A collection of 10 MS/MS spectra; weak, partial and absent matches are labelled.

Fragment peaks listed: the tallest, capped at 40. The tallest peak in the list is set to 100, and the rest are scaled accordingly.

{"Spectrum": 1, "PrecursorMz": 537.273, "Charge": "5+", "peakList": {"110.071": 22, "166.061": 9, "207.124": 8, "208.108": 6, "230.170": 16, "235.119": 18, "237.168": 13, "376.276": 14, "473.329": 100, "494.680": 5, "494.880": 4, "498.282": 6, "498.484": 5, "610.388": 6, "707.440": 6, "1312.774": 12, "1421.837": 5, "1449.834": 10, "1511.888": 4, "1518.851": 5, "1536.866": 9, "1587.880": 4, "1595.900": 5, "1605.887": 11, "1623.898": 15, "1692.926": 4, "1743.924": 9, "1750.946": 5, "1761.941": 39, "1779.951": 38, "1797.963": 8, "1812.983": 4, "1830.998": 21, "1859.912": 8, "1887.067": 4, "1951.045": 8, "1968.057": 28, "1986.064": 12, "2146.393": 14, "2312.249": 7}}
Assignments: 110.071 Imm-H, 230.170 cleaved tag, 237.168 y2^2, 376.276 y1, 473.329 y2, 610.388 y3, 707.440 y4, 1312.774 b8-H3PO4, 1449.834 b9-H3PO4, 1536.866 b10-H3PO4, 1623.898 b11-H3PO4
Suggested sequence: (tmt)-SK(tmt)T(ph)PSRQSHSSSS(ph)PHPK(tmt)
Confidence in the match: very weak
Other contenders: (tmt)-SK(tmt)TPSRQS(ph)HSSSS(ph)PHPK(tmt) (very weak); (tmt)-SK(tmt)TPS(ph)RQSHSSSS(ph)PHPK(tmt) (very weak); (tmt)-S(ph)K(tmt)TPSRQSHSSSS(ph)PHPK(tmt) (very weak)
The fragments leave the site open.

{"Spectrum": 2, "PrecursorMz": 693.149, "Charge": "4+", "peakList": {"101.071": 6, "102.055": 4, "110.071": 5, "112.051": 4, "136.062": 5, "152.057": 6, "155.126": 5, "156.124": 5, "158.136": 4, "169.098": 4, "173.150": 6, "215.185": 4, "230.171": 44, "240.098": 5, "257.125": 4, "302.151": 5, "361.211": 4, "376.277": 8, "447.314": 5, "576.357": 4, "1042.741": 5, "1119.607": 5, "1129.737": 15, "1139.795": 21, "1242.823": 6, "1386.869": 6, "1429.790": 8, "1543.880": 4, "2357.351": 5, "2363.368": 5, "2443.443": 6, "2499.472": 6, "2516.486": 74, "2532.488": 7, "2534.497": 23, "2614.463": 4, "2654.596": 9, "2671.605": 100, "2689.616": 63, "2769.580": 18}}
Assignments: 101.071 Imm-Q, 102.055 Imm-E, 230.171 cleaved tag, 361.211 b1, 376.277 y1, 447.314 y2, 576.357 y3, 1129.737 y6, 1242.823 y7, 1386.869 y9, 1429.790 b10-H3PO4, 2769.580 p
Suggested sequence: (tmt)-MQAS(ph)IEK(tmt)GGSLPK(tmt)VEAK(tmt)
Confidence in the match: moderate
Other contenders: (tmt)-MQASIEK(tmt)GGS(ph)LPK(tmt)VEAK(tmt) (very weak)
The fragments leave the site open.
Source protein: Nucleophosmin (NPM1, P06748)
Residues: 251-267

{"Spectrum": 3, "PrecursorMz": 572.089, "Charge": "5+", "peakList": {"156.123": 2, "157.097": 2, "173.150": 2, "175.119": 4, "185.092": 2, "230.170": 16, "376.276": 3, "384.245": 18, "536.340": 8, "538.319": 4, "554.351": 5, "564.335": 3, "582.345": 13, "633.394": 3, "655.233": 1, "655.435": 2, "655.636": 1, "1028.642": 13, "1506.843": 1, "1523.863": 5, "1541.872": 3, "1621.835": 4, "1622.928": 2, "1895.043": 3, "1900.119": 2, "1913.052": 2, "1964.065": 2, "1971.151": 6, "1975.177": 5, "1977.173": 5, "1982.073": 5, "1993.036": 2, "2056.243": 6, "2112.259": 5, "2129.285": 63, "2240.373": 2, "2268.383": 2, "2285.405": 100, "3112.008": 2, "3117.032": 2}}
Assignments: 175.119 y1, 230.170 cleaved tag, 384.245 b2, 554.351 a4, 564.335 b4-H2O, 582.345 b4, 1028.642 y8, 1541.872 y14-H3PO4, 1621.835 y14-H2O, 1913.052 y18-H3PO4, 1993.036 y18-H2O
Suggested sequence: (tmt)-PGPTPS(ph)GTNVGSSGRS(ph)PSK(tmt)AVAAR
Confidence in the match: moderate
Other contenders: (tmt)-PGPTPS(ph)GTNVGSS(ph)GRSPSK(tmt)AVAAR (very weak); (tmt)-PGPTPS(ph)GTNVGS(ph)SGRSPSK(tmt)AVAAR (very weak)
The fragments leave the site open.

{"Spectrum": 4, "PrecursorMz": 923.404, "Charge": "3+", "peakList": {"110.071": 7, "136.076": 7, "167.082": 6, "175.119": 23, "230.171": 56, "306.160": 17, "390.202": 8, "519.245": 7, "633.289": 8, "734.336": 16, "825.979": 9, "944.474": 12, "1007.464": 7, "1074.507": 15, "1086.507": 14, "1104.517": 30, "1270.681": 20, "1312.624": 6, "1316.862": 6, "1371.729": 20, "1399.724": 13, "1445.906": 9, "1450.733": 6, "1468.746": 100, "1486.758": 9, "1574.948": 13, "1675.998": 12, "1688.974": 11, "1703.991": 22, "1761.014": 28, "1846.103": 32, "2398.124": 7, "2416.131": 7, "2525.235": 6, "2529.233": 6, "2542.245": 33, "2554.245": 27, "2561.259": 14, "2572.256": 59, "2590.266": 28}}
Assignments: 136.076 Imm-Y, 175.119 y1, 230.171 cleaved tag, 306.160 y2, 390.202 b1, 519.245 b2, 633.289 b3, 734.336 b4, 944.474 b6, 1007.464 y9-H3PO4, 1104.517 y10-H3PO4, 1270.681 b9, 1371.729 a10, 1399.724 b10, 1468.746 b11-H3PO4
Suggested sequence: (tmt)-C(cam)ENTPLIGRES(ph)PPPSYTSS(ph)MR
Confidence in the match: weak
Other contenders: (tmt)-C(cam)ENTPLIGRES(ph)PPPSYTS(ph)SMR (very weak); (tmt)-C(cam)ENTPLIGRES(ph)PPPS(ph)YTSSMR (very weak); (tmt)-C(cam)ENTPLIGRES(ph)PPPSYT(ph)SSMR (very weak)
The fragments leave the site open.
Source protein: Protein tweety homolog 3 (TTYH3, Q9C0H2)
Residues: 486-506

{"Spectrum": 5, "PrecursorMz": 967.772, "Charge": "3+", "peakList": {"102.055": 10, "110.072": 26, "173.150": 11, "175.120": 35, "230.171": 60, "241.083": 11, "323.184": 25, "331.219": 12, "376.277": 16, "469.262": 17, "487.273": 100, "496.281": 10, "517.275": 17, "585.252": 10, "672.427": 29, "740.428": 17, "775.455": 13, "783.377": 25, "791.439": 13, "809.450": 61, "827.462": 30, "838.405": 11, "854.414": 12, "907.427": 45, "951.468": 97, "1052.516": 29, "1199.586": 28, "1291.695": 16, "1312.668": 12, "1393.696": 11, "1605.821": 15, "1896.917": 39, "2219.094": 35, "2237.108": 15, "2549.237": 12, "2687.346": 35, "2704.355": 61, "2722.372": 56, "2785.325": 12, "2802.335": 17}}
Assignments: 102.055 Imm-E, 110.072 Imm-H, 175.120 y1, 230.171 cleaved tag, 331.219 b1, 487.273 b3-H3PO4, 517.275 y4, 585.252 b3, 740.428 b5-H3PO4, 783.377 y6, 838.405 b5, 854.414 y7, 907.427 b6-H3PO4, 951.468 y8, 1052.516 y9, 1199.586 y10, 1312.668 y11, 1896.917 y17, 2219.094 y20-H3PO4
Suggested sequence: (tmt)-TSS(ph)PRS(ph)PPSSSEIFTPAHEENVR
Confidence in the match: weak
Other contenders: (tmt)-TSS(ph)PRSPPSS(ph)SEIFTPAHEENVR (very weak); (tmt)-TSS(ph)PRSPPSSS(ph)EIFTPAHEENVR (very weak); (tmt)-TSS(ph)PRSPPS(ph)SSEIFTPAHEENVR (very weak)
The fragments leave the site open.
Source protein: Mapk-regulated corepressor-interacting protein 1 (MCRIP1, C9JLW8)
Residues: 16-38

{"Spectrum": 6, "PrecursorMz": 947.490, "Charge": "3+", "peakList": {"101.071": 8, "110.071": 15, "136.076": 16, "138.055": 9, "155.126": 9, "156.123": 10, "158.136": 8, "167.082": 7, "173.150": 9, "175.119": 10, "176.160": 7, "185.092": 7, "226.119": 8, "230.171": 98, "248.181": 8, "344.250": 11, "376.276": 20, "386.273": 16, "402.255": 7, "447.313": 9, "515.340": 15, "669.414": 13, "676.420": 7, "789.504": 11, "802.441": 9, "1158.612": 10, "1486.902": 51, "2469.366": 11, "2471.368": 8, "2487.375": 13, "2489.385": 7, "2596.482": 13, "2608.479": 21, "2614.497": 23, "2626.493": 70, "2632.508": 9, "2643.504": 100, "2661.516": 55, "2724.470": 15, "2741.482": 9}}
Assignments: 101.071 Imm-Q, 136.076 Imm-Y, 230.171 cleaved tag, 376.276 y1, 386.273 b1, 447.313 y2, 676.420 y4, 789.504 y5, 802.441 b5-H3PO4, 1486.902 y9
Suggested sequence: (tmt)-RYPSS(ph)ISSS(ph)PQK(tmt)DLTQAK(tmt)
Confidence in the match: very weak
Other contenders: (tmt)-RYPS(ph)SISSS(ph)PQK(tmt)DLTQAK(tmt) (very weak); (tmt)-RYPSSIS(ph)SS(ph)PQK(tmt)DLTQAK(tmt) (very weak); (tmt)-RYPSSISS(ph)S(ph)PQK(tmt)DLTQAK(tmt) (very weak)
The fragments leave the site open.

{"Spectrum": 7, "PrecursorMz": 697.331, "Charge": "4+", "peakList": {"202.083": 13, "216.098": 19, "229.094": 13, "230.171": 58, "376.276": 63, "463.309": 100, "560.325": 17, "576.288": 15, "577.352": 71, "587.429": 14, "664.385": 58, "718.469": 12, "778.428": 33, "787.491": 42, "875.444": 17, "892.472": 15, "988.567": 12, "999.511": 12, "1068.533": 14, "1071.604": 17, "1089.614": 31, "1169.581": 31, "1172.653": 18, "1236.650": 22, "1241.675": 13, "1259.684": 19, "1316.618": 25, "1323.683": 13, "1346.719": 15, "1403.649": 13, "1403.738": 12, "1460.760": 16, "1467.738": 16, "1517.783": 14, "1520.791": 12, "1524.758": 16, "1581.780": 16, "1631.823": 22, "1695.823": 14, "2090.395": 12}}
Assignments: 202.083 internal NS, 216.098 internal NT, 229.094 internal NN, 230.171 cleaved tag, 376.276 y1, 463.309 y2, 560.325 y3-NH3, 577.352 y3, 587.429 b1, 664.385 y4, 718.469 b2, 778.428 y5, 787.491 b3-H3PO4, 875.444 y6-NH3, 892.472 y6, 988.567 b6-H3PO4, 999.511 b5, 1068.533 b6-H2O, 1089.614 b7-H3PO4, 1169.581 b7-H2O, 1236.650 b8-H3PO4, 1316.618 b8-H2O, 1323.683 b9-H3PO4, 1403.649 b9-H2O, 1467.738 b11-H3PO4, 1524.758 b12-H3PO4, 1581.780 b13-H3PO4, 1695.823 b14-H3PO4
Suggested sequence: (tmt)-K(tmt)MS(ph)GGSTM(ox)SSGGGNTNNSNSK(tmt)
Confidence in the match: strong
Other contenders: (tmt)-K(tmt)MSGGS(ph)TM(ox)SSGGGNTNNSNSK(tmt) (very weak)
The fragments leave the site open.
Source protein: LIM domain-binding protein 1 (LDB1, Q86U70)
Residues: 300-320
Order taken from the database: S3-G5, S6-T15

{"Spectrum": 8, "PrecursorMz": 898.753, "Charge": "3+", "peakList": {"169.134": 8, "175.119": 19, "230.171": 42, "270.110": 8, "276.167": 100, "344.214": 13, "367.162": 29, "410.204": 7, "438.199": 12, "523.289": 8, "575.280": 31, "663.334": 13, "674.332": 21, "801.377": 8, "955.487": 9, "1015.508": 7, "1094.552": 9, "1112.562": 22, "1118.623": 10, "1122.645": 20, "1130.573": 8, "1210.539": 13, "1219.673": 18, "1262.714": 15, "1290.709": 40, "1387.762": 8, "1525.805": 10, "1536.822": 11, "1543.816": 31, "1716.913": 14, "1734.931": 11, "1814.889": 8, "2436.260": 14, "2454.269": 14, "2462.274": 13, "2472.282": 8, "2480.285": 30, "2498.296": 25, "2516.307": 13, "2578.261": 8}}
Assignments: 175.119 y1, 230.171 cleaved tag, 276.167 y2, 344.214 b1, 575.280 y5, 674.332 b5, 955.487 y9-H3PO4, 1118.623 b7, 1219.673 b8, 1262.714 a9, 1290.709 b9, 1387.762 b10, 1543.816 b12-H3PO4
Suggested sequence: (tmt)-NTGGDSK(tmt)TAPSS(ph)PLTS(ph)PSDTR
Confidence in the match: moderate
Other contenders: (tmt)-NTGGDSK(tmt)TAPS(ph)SPLTS(ph)PSDTR (very weak); (tmt)-NTGGDSK(tmt)TAPSS(ph)PLT(ph)SPSDTR (very weak)
The fragments leave the site open.
Source protein: Testis-expressed protein 2 (TEX2, Q8IWB9)
Residues: 255-275

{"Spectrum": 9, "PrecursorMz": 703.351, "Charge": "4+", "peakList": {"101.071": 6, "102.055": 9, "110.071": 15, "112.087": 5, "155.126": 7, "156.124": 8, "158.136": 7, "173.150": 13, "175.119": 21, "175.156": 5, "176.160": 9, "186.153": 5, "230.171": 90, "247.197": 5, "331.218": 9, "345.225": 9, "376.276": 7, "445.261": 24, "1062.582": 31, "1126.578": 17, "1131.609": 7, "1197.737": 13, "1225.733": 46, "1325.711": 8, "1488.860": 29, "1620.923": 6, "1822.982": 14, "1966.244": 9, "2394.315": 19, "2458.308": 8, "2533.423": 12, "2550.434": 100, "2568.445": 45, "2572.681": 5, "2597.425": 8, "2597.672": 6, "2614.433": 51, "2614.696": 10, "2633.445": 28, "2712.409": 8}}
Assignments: 101.071 Imm-Q, 112.087 Imm-R-NH3, 175.119 y1, 230.171 cleaved tag, 331.218 b1, 345.225 y3, 445.261 b2, 1126.578 y11-H3PO4, 1197.737 a7, 1225.733 b7, 1488.860 b10-H3PO4
Suggested sequence: (tmt)-TNPPTQK(tmt)PPS(ph)PPM(ox)S(ph)GRGTLGR
Confidence in the match: weak
Other contenders: (tmt)-TNPPTQK(tmt)PPS(ph)PPM(ox)SGRGT(ph)LGR (very weak)
The fragments leave the site open.
Source protein: Abl interactor 1 (ABI1, Q8IZP0)
Residues: 174-194

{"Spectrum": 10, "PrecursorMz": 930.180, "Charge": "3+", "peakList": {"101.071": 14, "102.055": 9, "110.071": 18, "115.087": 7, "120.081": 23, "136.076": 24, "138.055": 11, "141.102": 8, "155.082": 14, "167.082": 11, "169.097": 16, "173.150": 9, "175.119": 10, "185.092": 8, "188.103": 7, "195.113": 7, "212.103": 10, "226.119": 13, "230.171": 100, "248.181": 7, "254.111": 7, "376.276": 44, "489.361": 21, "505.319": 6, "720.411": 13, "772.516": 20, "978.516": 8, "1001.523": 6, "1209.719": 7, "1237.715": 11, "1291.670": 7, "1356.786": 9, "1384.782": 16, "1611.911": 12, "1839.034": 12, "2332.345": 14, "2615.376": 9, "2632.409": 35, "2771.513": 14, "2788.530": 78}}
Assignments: 102.055 Imm-E, 120.081 Imm-F, 230.171 cleaved tag, 376.276 y1, 505.319 y2, 720.411 y4, 1209.719 a9, 1237.715 b9, 1291.670 y10, 1356.786 a10, 1384.782 b10, 1611.911 b13, 1839.034 b15, 2332.345 y17, 2788.530 p
Suggested sequence: (ac)-VEADRPGK(tmt)LFIGGLNTETNEK(tmt)
Confidence in the match: strong
Order taken from the database: V1-D4, R5-L9, L14-N15, T16-E17, T18-N19

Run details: In terms of species, the sample is from Homo sapiens. Protease used: trypsin. Mass spectrometer: Q Exactive HF-X. Charge deconvolution was applied to those fragments whose charge was readable.